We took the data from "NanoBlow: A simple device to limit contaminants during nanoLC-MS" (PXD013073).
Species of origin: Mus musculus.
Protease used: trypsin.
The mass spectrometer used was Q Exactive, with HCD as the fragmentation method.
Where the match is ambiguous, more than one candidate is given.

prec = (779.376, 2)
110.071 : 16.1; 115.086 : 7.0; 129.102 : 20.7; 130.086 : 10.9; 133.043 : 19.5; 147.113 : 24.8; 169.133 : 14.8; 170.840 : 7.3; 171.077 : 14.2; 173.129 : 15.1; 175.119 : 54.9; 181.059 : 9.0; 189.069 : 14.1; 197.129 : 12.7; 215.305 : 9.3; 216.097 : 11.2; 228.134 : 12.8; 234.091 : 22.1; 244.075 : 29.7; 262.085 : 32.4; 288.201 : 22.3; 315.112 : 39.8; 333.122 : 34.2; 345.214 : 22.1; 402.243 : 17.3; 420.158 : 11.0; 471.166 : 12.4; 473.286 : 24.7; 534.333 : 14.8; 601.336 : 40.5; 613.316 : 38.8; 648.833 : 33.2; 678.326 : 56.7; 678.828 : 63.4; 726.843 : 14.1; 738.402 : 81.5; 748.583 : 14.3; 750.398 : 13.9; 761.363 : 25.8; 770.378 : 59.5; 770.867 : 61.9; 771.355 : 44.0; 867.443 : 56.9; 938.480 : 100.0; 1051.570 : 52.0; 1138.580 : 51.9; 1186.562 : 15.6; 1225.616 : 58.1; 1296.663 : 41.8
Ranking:
  C[Carbamidomethyl]TASSLAEHQANLR | 0.99
Molecular formula: C62H104N22O23S
Calculated monoisotopic mass: 1556.7365 Da
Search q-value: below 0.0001
Source protein: Ras/Rap GTPase-activating protein SynGAP (Syngap1, F6SEU4)
Taxon: Mus musculus
Order taken from the database: C1-T2
Interpreted peaks: 110.071 immonium H, 133.043 a1, 175.119 y1, 228.134 int NL, 234.091 a2, 244.075 b2-H2O, 262.085 b2, 288.201 y2, 315.112 b3-H2O, 333.122 b3, 402.243 y3, 420.158 b4, 473.286 y4, 601.336 y5, 613.316 y11²⁺, 648.833 y12²⁺, 738.402 y6, 770.378 prec-H2O²⁺, 770.867 prec-NH3²⁺, 867.443 y7, 938.480 y8, 1051.570 y9, 1138.580 y10, 1225.616 y11, 1296.663 y12